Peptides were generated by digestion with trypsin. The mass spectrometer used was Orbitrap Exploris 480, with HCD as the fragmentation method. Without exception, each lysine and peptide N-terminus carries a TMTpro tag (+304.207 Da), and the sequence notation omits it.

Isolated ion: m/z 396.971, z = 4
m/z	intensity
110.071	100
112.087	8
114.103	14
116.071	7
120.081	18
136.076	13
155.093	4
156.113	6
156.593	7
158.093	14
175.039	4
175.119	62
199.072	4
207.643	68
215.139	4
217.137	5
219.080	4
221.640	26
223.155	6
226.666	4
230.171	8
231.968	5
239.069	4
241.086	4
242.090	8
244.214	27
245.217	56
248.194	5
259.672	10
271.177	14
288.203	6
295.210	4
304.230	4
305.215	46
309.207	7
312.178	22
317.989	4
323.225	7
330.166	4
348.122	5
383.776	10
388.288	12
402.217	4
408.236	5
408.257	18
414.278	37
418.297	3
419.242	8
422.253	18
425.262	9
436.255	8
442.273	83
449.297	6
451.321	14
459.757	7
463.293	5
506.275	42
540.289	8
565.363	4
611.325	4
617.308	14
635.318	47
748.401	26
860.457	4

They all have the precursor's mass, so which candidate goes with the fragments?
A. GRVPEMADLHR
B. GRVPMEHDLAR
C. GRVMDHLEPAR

Option A: GRVPEMADLHR.

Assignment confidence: 99%
Fragment ions: 110.07 [imm. H]; 175.12 [y1]; 305.22 [tag ion]; 312.18 [y2]; 422.25 [b5 2+]; 158.09 [y1-NH3]; 259.67 [b2 2+]; 425.26 [y3]; 540.29 [y4]; 112.09 [imm. R-NH3]; 156.59 [y2 2+]; 309.21 [b3 2+]; 408.24 [y3-NH3]; 611.33 [y5]